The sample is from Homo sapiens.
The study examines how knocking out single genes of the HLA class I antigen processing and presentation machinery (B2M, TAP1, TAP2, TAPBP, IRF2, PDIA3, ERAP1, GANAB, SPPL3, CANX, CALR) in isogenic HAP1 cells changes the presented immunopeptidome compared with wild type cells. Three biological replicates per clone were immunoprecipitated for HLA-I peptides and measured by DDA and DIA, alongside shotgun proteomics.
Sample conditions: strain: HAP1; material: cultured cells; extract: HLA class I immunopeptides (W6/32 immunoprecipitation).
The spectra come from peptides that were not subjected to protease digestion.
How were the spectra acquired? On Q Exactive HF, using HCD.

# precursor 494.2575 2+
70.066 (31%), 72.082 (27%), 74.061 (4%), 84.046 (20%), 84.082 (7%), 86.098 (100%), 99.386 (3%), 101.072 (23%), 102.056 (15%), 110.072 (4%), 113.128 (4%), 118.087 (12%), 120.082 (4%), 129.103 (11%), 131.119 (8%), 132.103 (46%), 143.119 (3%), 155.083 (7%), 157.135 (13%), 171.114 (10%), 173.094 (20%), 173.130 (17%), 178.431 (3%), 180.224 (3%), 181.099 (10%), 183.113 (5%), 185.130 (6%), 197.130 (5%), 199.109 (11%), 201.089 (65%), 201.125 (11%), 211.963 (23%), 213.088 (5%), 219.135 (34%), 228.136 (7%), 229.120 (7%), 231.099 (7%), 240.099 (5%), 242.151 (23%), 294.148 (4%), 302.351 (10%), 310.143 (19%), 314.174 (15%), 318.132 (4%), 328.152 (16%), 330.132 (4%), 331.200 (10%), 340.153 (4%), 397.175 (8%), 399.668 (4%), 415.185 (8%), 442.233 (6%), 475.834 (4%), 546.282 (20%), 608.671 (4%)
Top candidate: AELQPTESL, probability 0.98
Modifications: none
Chemical formula: C42H70N10O17
Precursor error: +8.5 ppm
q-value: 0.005
Protein's organism: Homo sapiens
Observed mass: 986.500 Da
Stretches of unproven order: A1-E2, P5-E7
Fragment assignments: 70.066 Imm-P | 74.061 Imm-T | 84.046 Imm-E-18 | 86.098 Imm-L/I | 101.072 Imm-Q | 102.056 Imm-E | 132.103 y1 | 171.114 int(PT-28) | 173.094 a2 | 181.099 int(PT-18) | 199.109 int(PT) | 201.089 b2 | 201.125 y2-18 | 213.088 int(TE-18) | 219.135 y2 | 231.099 int(TE) | 242.151 int(LQ) | 310.143 int(PTE-18) | 314.174 b3 | 318.132 int(TES) | 328.152 int(PTE) | 415.185 int(PTES) | 442.233 b4 | 546.282 y5